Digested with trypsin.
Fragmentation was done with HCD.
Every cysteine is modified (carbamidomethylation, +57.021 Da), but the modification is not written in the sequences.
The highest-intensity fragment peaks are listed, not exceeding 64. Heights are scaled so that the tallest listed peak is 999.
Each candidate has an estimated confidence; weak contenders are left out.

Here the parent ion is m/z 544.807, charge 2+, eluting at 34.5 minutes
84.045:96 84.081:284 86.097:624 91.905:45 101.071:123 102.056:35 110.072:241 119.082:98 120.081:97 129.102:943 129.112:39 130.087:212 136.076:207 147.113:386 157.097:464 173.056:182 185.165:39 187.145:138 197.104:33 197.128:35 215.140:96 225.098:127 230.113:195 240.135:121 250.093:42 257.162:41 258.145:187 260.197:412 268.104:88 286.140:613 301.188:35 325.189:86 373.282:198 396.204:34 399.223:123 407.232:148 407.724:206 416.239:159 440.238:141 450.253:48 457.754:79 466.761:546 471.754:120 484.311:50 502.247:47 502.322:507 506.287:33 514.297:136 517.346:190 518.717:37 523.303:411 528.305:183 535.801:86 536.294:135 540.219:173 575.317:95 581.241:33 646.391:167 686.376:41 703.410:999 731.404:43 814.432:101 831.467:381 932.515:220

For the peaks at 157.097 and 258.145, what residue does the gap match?
A residue mass of 101.048, that of threonine (T), matches the observed gap of 101.048.

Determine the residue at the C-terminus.
Lysine (K).

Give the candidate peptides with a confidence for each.
[+43.0058]-LTQGETLRK, probability 0.98

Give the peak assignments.
84.045 = E-H2O immonium; 84.081 = K-NH3 immonium; 86.097 = L/I immonium; 101.071 = Q immonium; 102.056 = E immonium; 129.102 = a1; 130.087 = y1-NH3; 147.113 = y1; 157.097 = b1; 187.145 = internal TL-CO; 197.128 = internal TL-H2O; 215.140 = internal TL; 230.113 = internal TQ; 240.135 = b2-H2O; 258.145 = b2; 407.232 = y7-H2O²⁺; 407.724 = y7-NH3²⁺; 416.239 = y7²⁺; 457.754 = y8-H2O²⁺; 466.761 = y8²⁺; 471.754 = b8²⁺; 517.346 = y4; 535.801 = parent-H2O²⁺; 536.294 = parent-NH3²⁺; 646.391 = y5; 686.376 = y6-NH3; 703.410 = y6; 831.467 = y7; 932.515 = y8

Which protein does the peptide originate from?
Delta(24)-sterol reductase (DHCR24, Q15392), residues 368 to 376.

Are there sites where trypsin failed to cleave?
The sequence shows 1: after R8.

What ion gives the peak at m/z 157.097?
The ion b1 gives the peak at m/z 157.097; it corresponds to the first residue (L), charge 1+.